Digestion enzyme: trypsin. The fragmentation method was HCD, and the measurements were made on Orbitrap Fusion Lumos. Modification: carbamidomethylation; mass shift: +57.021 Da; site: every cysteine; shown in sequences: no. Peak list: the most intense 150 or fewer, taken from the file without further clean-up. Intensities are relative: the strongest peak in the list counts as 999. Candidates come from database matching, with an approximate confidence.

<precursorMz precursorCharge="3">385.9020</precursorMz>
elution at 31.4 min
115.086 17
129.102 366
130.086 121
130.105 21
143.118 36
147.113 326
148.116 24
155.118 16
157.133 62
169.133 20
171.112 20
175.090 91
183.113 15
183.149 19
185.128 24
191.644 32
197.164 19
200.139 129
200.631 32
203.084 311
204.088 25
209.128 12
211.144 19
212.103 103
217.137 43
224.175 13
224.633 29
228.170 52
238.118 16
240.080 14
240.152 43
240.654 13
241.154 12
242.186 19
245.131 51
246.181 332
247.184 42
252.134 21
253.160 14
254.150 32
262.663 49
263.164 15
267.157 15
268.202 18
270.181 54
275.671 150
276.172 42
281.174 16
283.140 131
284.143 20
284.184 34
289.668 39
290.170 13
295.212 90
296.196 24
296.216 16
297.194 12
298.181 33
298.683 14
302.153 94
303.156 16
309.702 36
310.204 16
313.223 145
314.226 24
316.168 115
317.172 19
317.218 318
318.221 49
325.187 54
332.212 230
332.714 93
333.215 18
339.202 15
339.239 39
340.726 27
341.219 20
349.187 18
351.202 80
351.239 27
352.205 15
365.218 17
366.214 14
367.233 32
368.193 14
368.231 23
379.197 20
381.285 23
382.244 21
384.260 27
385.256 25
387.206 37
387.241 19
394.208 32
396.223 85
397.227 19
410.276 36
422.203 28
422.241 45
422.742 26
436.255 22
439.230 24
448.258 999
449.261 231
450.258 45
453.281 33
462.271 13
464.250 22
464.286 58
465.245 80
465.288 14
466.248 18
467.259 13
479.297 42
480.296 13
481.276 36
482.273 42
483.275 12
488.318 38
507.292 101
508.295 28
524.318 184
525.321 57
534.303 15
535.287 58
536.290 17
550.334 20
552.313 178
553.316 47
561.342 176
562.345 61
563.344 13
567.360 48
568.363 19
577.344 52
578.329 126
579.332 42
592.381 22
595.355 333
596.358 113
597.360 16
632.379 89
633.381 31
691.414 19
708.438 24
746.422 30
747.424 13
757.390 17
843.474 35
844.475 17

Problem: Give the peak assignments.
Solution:
  147.113 y1
  246.181 y2
  317.218 y3
  448.258 y4
  224.633 y4²⁺
  561.342 y5
  281.174 y5²⁺
  632.379 y6
  746.422 y7
  843.474 y8
  422.241 y8²⁺
  200.139 b2
  313.223 b3
  410.276 b4
  524.318 b5
  262.663 b5²⁺
  595.355 b6
  298.181 b6²⁺
  708.438 b7
  129.102 y1-H2O
  130.086 y1-NH3
  228.170 y2-H2O
  183.113 b2-NH3
  295.212 b3-H2O
  296.196 b3-NH3
  507.292 b5-NH3
  254.150 b5-NH3²⁺
  577.344 b6-H2O
  578.329 b6-NH3
  289.668 b6-NH3²⁺
  691.414 b7-NH3
  567.360 a6
  143.118 int. AV-CO
  157.133 int. AI-CO
  171.112 int. AV
  175.090 int. MA-CO
  183.149 int. LP-CO
  185.128 int. AI
  203.084 int. MA
  211.144 int. LP
  212.103 int. PN
  217.137 int. IM-CO
  242.186 int. KL
  245.131 int. IM
  283.140 int. PNA
  302.153 int. MAV
  316.168 int. AIM
  325.187 int. LPN
  339.239 int. KLP
  387.206 int. AIMA
  396.223 int. LPNA
  453.281 int. KLPN
  130.105 y1-H2O iso1
  148.116 y1 iso1
  204.088 int. MA iso1
  247.184 y2 iso1
  263.164 b5²⁺ iso1
  284.143 int. PNA iso1
  290.170 b6-NH3²⁺ iso1
  296.216 b3-H2O iso1
  298.683 b6²⁺ iso1
  303.156 int. MAV iso1
  314.226 b3 iso1
  317.172 int. AIM iso1
  318.221 y3 iso1
  397.227 int. LPNA iso1
  422.742 y8²⁺ iso1
  449.261 y4 iso1
  508.295 b5-NH3 iso1
  525.321 b5 iso1
  562.345 y5 iso1
  563.344 y5 iso2
  568.363 a6 iso1
  579.332 b6-NH3 iso1
  596.358 b6 iso1
  597.360 b6 iso2
  633.381 y6 iso1
  747.424 y7 iso1
  844.475 y8 iso1

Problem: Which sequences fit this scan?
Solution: AKLPNAIMAVK
Confidence: 0.99

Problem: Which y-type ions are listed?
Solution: y1, y2, y3, y4, y5, y6, y7 and y8.

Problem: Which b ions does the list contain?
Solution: b2, b3, b4, b5, b6 and b7.

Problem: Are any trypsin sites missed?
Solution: The enzyme failed to cut after K2, giving a count of 1.

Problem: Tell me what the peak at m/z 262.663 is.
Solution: The ion at m/z 262.663 is b5²⁺, corresponding to the first 5 residues (AKLPN), charge 2+.